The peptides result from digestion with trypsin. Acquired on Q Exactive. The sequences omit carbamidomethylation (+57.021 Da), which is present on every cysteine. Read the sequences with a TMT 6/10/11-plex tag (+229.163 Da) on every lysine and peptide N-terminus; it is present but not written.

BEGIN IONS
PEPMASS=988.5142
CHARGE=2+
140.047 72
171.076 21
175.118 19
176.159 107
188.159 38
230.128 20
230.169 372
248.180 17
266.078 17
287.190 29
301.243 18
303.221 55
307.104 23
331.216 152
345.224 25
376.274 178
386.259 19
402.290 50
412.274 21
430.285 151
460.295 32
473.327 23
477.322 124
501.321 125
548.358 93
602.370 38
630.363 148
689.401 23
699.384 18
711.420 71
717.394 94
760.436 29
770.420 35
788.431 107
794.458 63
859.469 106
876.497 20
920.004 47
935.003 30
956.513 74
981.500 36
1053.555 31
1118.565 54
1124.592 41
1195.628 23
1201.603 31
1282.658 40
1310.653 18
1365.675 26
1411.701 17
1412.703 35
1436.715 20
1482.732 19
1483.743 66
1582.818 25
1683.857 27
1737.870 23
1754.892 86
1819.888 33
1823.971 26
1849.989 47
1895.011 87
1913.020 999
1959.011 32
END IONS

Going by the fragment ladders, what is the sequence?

For precursor m/z 988.5142 and charge 2+: neutral mass 1975.014 Da.

Reading from the C-terminal end, the y series starts at water plus a proton (19.018):
y1 376.274: +357.256 = K(+229.16)
y2 477.322: +101.048 = T
y3 548.358: +71.036 = A
y4 711.420: +163.062 = Y
From the end of the y ladder to the whole peptide (MH+): 1264.60 = an open gap

b ladder, starting at 1.007 for a proton, read from the N-terminus:
b1 331.216: +330.209 = T with the terminal +229.16
b2 430.285: +99.069 = V
b3 501.321: +71.036 = A
b4 630.363: +129.042 = E
b5 717.394: +87.031 = S
b6 788.431: +71.037 = A
b7 859.469: +71.038 = A
b9 1118.565: +259.096 = perhaps C(+57.02) + V, or M + Q (order unknown)

Given the precursor mass, the b ion at 1118.565 and the y ion at 711.420 break bonds that are 147.04 apart: M(+15.99)

These singly charged ions give only part of the sequence: TVAESAA<gap 259.096>M[Oxidation]YATK.

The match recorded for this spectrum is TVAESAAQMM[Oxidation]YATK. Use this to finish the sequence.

QM weighs 259.099, for the gap of 259.096.
Total: 1975.016 Da calculated, 1975.014 Da from the precursor.

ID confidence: 95%
Peak identities: tag ion 230.169, a1 303.221, b1 331.216, y1 376.274, a2 402.290, b2-18 412.274, b2 430.285, y2-17 460.295, a3 473.327, y2 477.322, b3 501.321, y3 548.358, a4 602.370, b4 630.363, a5 689.401, b5-18 699.384, y4 711.420, b5 717.394, a6 760.436, b6-18 770.420, b6 788.431, y5-64 794.458, b7 859.469, precursor-64^2+ 956.513, y7-64 1053.555, b9 1118.565, y8-64 1124.592, y9-64 1195.628, b10-64 1201.603, y10-64 1282.658, y11-64 1411.701, y12-64 1482.732